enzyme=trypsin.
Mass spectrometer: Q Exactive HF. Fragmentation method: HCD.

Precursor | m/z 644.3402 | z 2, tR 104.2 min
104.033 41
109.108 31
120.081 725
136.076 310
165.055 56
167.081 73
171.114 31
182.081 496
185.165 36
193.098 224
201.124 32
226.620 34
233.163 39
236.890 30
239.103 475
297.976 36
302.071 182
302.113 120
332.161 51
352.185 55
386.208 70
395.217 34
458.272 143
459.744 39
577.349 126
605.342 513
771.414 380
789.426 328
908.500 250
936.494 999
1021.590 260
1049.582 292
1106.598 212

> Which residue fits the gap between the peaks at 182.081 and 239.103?
The distance between the peaks is 57.022, which fits the residue mass of glycine (G), 57.021.

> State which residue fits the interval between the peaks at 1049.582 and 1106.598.
With a residue mass of 57.021, glycine (G) matches the gap of 57.016.

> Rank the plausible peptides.
  RSTIFPSFIGY (firm, 99%)

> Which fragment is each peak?
120.081 (imm F) | 136.076 (imm Y) | 171.114 (int(IG)) | 182.081 (y1) | 239.103 (y2) | 332.161 (int(FPS)) | 352.185 (y3) | 386.208 (b7-H2O^2) | 395.217 (b7^2) | 458.272 (b4) | 459.744 (b8-H2O^2) | 577.349 (a5) | 605.342 (b5) | 771.414 (b7-H2O) | 789.426 (b7) | 908.500 (a8) | 936.494 (b8) | 1021.590 (a9) | 1049.582 (b9) | 1106.598 (b10)

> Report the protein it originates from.
Small ribosomal subunit protein uS19 (rpsS, A0A3S6QTC0, Liquorilactobacillus nagelii), residues 37 to 47 (shared; other genes: 1).

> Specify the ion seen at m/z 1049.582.
The ion b9 accounts for m/z 1049.582: the first 9 residues (RSTIFPSFI), charge 1+.